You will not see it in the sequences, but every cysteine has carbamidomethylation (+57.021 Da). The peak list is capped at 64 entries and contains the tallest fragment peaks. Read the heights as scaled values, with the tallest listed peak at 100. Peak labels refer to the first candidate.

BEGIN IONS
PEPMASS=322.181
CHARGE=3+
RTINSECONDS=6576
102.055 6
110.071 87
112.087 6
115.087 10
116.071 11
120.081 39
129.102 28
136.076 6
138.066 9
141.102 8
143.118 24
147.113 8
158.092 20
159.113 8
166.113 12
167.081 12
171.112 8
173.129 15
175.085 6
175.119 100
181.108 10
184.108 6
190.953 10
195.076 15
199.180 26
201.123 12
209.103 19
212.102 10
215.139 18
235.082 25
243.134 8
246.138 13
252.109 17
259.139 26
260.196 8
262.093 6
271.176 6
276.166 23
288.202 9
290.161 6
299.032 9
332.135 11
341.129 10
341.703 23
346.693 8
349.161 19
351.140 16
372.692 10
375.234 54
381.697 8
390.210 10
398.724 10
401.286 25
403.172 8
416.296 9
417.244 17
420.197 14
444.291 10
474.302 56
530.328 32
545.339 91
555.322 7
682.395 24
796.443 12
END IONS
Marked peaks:
  175.12 y1 +R
  276.17 y2 +T
  375.23 y3 +V
  474.30 y4 +V
  545.34 y5 +A
  682.40 y6 +H
  341.70 y6++
  796.44 y7 +N
  398.72 y7++
  420.20 b4
  158.09 y1-NH3
  259.14 y2-NH3
  390.21 y7-NH3++
  403.17 b4-NH3
  141.10 a2
  143.12 int(AV-CO)
  171.11 int(AV)
  173.13 int(VT-CO)
  181.11 int(HA-CO)
  184.11 int(PN-CO)
  201.12 int(VT)
  209.10 int(HA)
  212.10 int(PN)
  252.11 int(NH)
  349.16 int(PNH)
  110.07 imm(H)
  112.09 imm(R-NH3)
Putative peptide: APNHAVVTR
ID confidence: secure
Modified residues: none
Chemical formula: C41H69N15O12
Bonds covered: 7 of 8
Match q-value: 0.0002
Source protein: Serotransferrin (TF, P02787)
Organism: Homo sapiens
Residues whose order the peaks leave open: A1-P2

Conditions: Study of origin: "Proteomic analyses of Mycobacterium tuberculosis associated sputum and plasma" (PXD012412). Species in the dataset: Mycobacterium tuberculosis and Homo sapiens. Digested with trypsin. Data were collected with HCD fragmentation on Q Exactive.